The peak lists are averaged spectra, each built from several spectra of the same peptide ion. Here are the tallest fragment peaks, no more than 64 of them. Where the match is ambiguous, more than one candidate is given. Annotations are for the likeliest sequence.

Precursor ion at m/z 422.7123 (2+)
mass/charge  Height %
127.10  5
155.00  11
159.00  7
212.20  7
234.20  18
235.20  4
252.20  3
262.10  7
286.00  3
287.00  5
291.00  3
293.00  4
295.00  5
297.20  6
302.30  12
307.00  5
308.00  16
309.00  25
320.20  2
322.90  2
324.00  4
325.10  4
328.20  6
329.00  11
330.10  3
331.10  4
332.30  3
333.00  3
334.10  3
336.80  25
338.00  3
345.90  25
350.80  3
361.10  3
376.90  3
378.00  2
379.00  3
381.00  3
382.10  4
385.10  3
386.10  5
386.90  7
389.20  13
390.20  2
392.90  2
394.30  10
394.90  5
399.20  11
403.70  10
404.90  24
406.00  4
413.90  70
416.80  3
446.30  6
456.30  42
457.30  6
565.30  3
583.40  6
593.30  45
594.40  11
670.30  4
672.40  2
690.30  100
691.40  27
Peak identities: 127.10 [a2]; 155.00 [b2]; 234.20 [b3-H2O]; 252.20 [b3]; 262.10 [y2]; 336.80 [y6-H2O^2+]; 345.90 [y6^2+]; 389.20 [b4]; 390.20 [b4 isotope]; 394.30 [y7^2+]; 399.20 [y3]; 413.90 [precursor-H2O^2+]; 446.30 [b5]; 456.30 [y4]; 457.30 [y4 isotope]; 565.30 [b6-H2O]; 583.40 [b6]; 593.30 [y5]; 594.40 [y5 isotope]; 670.30 [b7]; 672.40 [y6-H2O]; 690.30 [y6]; 691.40 [y6 isotope]
Match: GPPHGHSR - 99%
Mods: none | Calculated monoisotopic mass: 843.4100 Da | Protein match: Histidine-rich glycoprotein (Hrg, Q99PS8) | Residues whose order the peaks leave open: none

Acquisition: The analysed material came from Rattus norvegicus. The experiment used CID for fragmentation. MS2 resolution: low (0.5 m/z tolerance).